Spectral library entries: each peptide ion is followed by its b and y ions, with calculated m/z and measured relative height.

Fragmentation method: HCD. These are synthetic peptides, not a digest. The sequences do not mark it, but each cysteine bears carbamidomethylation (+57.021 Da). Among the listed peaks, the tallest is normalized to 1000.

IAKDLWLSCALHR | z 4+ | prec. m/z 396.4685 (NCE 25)
<peaks>
156.593   20 y2^2+
175.119   160 y1
185.128   70 b2
248.653   20 y4^2+
286.153   30 y7^3+
312.178   310 y2
313.223   20 b3
328.668   290 y5^2+
348.180   10 y8^3+
364.211   120 b6^2+
372.185   1000 y6^2+
420.753   30 b7^2+
425.262   330 y3
428.250   140 b4
428.727   850 y7^2+
466.915   210 y11^3+
490.594   920 y12^3+
496.299   530 y4
521.766   190 y8^2+
541.334   130 b5
578.308   80 y9^2+
635.822   380 y10^2+
656.330   380 y5
699.869   30 y11^2+
727.414   260 b6
743.362   580 y6
856.446   150 y7
</peaks>

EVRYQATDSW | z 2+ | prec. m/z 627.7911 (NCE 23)
<peaks>
205.097   800 y1
229.118   30 b2
292.129   660 y2
374.193   20 b6^2+
385.219   90 b3
407.156   120 y3
424.717   40 b7^2+
482.230   110 b8^2+
508.204   110 y4
525.746   220 b9^2+
548.283   50 b4
579.241   140 y5
676.341   310 b5
707.299   30 y6
747.378   340 b6
848.426   390 b7
870.363   50 y7
963.453   750 b8
1026.464   80 y8
1050.485   1000 b9
1125.532   10 y9
</peaks>

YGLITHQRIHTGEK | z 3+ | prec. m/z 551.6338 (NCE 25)
<peaks>
147.113   70 y1
221.092   270 b2
333.177   10 y3
334.176   250 b3
420.738   20 y7^2+
434.225   40 y4
447.260   40 b4
484.767   70 y8^2+
485.267   50 b8^2+
541.809   20 b9^2+
548.308   20 b5
553.297   210 y9^2+
571.283   20 y5
603.821   850 y10^2+
610.338   30 b10^2+
660.363   980 y11^2+
660.862   560 b11^2+
684.367   20 y6
685.367   20 b6
716.905   470 y12^2+
745.415   1000 y13^2+
753.894   160 b13^2+
</peaks>

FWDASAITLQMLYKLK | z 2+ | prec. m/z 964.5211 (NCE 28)
<peaks>
147.113   130 y1
260.197   220 y2
334.155   550 b2
388.292   300 y3
449.182   750 b3
520.219   260 b4
551.355   220 y4
607.251   150 b5
664.439   110 y5
678.288   280 b6
740.434   220 y13^2+
791.372   210 b7
795.480   220 y6
797.947   300 y14^2+
890.987   160 y15^2+
891.468   230 b15^2+
892.420   120 b8
923.538   370 y7
1036.622   250 y8
1137.670   1000 y9
1250.754   530 y10
1321.791   400 y11
1408.823   400 y12
1479.860   120 y13
1594.887   240 y14
</peaks>

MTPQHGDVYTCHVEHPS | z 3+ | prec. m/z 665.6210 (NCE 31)
<peaks>
203.103   1000 y2
233.095   170 b2
340.162   110 y3
353.169   60 y6^2+
433.185   40 y7^2+
433.695   20 b8^2+
469.204   70 y4
483.709   40 y8^2+
565.240   40 y9^2+
565.750   20 b10^2+
568.273   90 y5
595.266   20 b5
614.774   50 y10^2+
672.288   20 y11^2+
700.799   130 y12^2+
705.331   100 y6
714.295   30 b12^2+
763.829   20 b13^2+
769.328   360 y13^2+
828.351   40 b14^2+
865.362   70 y7
866.383   60 b8
881.884   220 y15^2+
896.880   30 b15^2+
932.408   30 y16^2+
966.410   60 y8
1029.446   20 b9
1129.473   30 y9
1130.494   20 b10
1228.542   10 y10
1290.524   10 b11
1400.590   30 y12
</peaks>

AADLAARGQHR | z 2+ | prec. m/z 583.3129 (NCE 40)
<peaks>
143.081   260 b2
175.119   960 y1
258.108   790 b3
312.178   100 y2
327.183   30 y5^2+
362.702   30 y6^2+
371.193   130 b4
398.220   60 y7^2+
442.230   70 b5
454.762   1000 y8^2+
497.258   310 y4
512.276   70 y9^2+
513.267   30 b6
547.794   50 y10^2+
669.368   70 b7
726.389   20 b8
854.448   170 b9
991.507   190 b10
</peaks>

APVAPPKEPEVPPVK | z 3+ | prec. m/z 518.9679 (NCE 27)
<peaks>
147.113   30 y1
169.097   150 b2
268.166   150 b3
339.203   140 b4
343.234   20 y3
383.229   170 y7^2+
395.727   20 b8^2+
440.287   140 y4
539.355   40 y5
558.308   20 b11^2+
560.324   60 y10^2+
608.850   1000 y11^2+
644.369   400 y12^2+
661.403   10 b7
668.398   10 y6
693.903   240 y13^2+
742.430   50 y14^2+
765.451   150 y7
790.446   40 b8
894.493   20 y8
1119.641   50 y10
</peaks>

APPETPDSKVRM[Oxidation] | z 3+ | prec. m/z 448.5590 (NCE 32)
<peaks>
166.053   1000 y1
169.097   540 b2
275.163   50 y4^2+
318.679   580 y5^2+
322.154   90 y2
376.192   60 y6^2+
421.223   430 y3
424.718   430 y7^2+
475.242   540 y8^2+
539.763   90 y9^2+
549.318   90 y4
588.290   910 y10^2+
636.350   340 y5
636.816   130 y11^2+
751.377   150 y6
848.429   1000 y7
949.477   280 y8
1078.520   100 y9
</peaks>

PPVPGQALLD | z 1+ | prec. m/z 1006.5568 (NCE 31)
<peaks>
195.113   60 b2
294.181   260 b3
391.234   50 b4
448.255   60 b5
576.314   150 b6
647.351   220 b7
713.383   1000 y7
760.435   260 b8
873.519   220 b9
909.504   90 y9
</peaks>

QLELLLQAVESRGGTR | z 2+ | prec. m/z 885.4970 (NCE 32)
<peaks>
175.119   1000 y1
242.150   540 b2
371.193   620 b3
390.210   360 y4
484.277   530 b4
530.778   140 y10^2+
587.320   140 y11^2+
597.361   260 b5
633.343   510 y6
700.404   770 y13^2+
710.445   180 b6
762.385   100 y7
764.926   260 y14^2+
821.468   290 y15^2+
861.454   130 y8
932.491   270 y9
1060.549   320 y10
1173.633   340 y11
1286.718   140 y12
1399.802   140 y13
1595.875   240 b15
</peaks>

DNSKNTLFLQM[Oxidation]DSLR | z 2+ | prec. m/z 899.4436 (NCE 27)
<peaks>
175.119   270 y1
317.109   120 b3
375.235   320 y3
490.262   120 y4
559.247   210 b5
637.297   170 y5
660.295   200 b6
741.393   190 y12^2+
765.356   470 y6
773.379   290 b7
784.909   270 y13^2+
841.930   400 y14^2+
878.440   650 y7
920.447   80 b8
1025.508   1000 y8
1033.531   130 b9
1138.593   310 y9
1239.640   440 y10
1353.683   700 y11
1423.652   110 b12
</peaks>